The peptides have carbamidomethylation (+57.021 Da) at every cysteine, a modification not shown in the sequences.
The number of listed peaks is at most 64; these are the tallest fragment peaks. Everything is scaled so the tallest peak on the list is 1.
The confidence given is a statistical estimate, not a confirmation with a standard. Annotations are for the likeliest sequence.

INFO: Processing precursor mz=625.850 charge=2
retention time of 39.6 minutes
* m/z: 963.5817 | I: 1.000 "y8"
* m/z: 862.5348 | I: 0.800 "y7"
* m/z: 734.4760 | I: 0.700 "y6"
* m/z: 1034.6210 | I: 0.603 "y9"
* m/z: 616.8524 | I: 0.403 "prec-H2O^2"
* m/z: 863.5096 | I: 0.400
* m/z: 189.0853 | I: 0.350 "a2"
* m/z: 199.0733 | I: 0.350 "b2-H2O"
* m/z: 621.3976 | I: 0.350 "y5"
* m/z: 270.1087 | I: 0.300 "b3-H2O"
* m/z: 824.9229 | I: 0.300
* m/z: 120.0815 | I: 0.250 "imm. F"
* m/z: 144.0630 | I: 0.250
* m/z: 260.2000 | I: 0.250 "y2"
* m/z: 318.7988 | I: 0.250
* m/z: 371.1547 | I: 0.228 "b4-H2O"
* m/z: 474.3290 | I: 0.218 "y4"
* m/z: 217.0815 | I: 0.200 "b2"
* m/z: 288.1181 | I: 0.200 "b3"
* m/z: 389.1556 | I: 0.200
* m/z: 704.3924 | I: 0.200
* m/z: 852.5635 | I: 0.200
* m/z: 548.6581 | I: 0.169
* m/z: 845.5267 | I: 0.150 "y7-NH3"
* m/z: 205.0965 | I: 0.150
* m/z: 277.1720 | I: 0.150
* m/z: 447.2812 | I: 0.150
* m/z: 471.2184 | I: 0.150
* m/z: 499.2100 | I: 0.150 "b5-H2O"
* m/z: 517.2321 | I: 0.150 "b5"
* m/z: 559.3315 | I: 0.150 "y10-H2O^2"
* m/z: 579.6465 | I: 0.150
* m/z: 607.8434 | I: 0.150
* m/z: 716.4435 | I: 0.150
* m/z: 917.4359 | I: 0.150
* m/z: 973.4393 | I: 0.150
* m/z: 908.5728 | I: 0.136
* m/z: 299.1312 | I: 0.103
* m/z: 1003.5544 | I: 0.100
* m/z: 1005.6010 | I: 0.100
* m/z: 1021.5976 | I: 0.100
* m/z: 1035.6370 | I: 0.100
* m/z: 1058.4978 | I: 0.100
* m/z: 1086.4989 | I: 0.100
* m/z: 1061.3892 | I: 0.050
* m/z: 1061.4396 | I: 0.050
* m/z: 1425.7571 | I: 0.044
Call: DTATQIFTILK, probability 99%
Chemical formula: C57H95N13O18
Calculated mass: 1249.6918 Da
Share of listed intensity explained: 61%
Bonds covered: 7 of 10
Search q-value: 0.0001
Protein match: Serine/threonine protein phosphatase 2A regulatory subunit B''gamma like (CEY00_Acc27409, A0A2R6PKE4)
Residues: 216-226
Neutral mass: 1249.685 Da
Order not fixed by the main ion series: D1-T2, T8-I9, L10-K11

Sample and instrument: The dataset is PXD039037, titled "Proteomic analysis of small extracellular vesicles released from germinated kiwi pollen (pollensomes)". The sample originates from Actinidia chinensis. Sample details: material: extracellular vesicles from pollen; treatment: germinated pollen; medium: germination medium (10% sucrose, boric acid, calcium nitrate). Protein cleavage by trypsin. Instrument of acquisition: TripleTOF 6600.